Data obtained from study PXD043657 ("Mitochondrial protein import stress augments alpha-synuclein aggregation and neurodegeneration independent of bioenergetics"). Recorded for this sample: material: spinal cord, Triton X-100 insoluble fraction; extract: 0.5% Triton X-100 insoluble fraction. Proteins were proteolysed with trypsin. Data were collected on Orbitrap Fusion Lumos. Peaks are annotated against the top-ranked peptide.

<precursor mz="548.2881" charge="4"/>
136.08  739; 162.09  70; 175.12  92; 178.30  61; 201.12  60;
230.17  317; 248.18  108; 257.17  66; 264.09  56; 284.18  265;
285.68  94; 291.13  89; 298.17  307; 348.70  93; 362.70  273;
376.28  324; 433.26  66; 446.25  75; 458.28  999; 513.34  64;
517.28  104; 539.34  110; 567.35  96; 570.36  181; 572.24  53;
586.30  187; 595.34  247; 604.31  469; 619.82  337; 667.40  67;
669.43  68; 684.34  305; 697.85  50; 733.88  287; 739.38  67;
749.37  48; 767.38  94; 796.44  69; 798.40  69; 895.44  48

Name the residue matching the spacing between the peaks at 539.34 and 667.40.
A residue mass of 128.06, that of glutamine (Q), matches the observed gap of 128.06.

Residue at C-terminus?
K, that is, lysine.

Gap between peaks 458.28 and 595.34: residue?
Gap: 137.06 | Match: histidine (H) | Residue mass: 137.06

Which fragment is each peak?
* 376.28 = y1 +K[TMT6plex]
* 539.34 = y2 +Y
* 667.40 = y3 +Q
* 796.44 = y4 +E
* 619.82 = y9(2+)
* 684.34 = y10(2+) +E
* 733.88 = y11(2+) +V
* 798.40 = y12(2+) +E
* 458.28 = b2 +[TMT6plex]-LD
* 595.34 = b3 +H
* 298.17 = b3(2+)
* 362.70 = b4(2+) +E
* 697.85 = b11(2+)
* 567.35 = a3
* 136.08 = Y immonium
* 230.17 = whole tag

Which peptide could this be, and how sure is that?
[TMT6plex]-LDHEVEGGRGDEQYK[TMT6plex] (0.99)

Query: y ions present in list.
y1, y2, y3, y4, y9, y10, y11 and y12.